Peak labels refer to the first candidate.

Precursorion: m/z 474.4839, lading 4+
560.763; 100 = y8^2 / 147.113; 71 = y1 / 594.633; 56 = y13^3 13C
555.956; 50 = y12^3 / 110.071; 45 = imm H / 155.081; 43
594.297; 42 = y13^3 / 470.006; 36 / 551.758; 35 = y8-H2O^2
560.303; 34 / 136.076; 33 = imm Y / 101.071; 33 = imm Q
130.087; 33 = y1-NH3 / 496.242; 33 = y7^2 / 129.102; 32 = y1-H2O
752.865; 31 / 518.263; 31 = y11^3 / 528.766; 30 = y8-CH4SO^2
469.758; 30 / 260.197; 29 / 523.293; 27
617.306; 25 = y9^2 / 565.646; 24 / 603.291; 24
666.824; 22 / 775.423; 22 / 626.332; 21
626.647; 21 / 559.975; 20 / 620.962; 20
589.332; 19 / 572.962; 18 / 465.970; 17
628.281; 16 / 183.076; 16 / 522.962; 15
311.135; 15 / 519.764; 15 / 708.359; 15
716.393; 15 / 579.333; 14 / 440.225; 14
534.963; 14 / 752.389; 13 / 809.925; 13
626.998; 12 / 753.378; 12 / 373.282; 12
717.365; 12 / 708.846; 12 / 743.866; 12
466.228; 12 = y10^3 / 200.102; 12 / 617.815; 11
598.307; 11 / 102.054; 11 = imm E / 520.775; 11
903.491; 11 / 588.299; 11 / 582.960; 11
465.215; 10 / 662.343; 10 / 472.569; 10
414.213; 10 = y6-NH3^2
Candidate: NDLRYIEM(+15.99)QHFREK 0.99
Modified residues: oxidation on M8 | Bonds covered: 8 of 13 | Protein match: ATP-dependent DNA/RNA helicase DHX36 (DHX36, Q9H2U1) | Taxon: Homo sapiens | Observed mass: 1893.906 Da

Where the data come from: Source species: Homo sapiens. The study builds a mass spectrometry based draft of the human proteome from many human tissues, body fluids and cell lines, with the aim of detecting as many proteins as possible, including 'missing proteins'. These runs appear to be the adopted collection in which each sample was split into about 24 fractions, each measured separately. Protein cleavage by trypsin. Peptide fragmentation: HCD.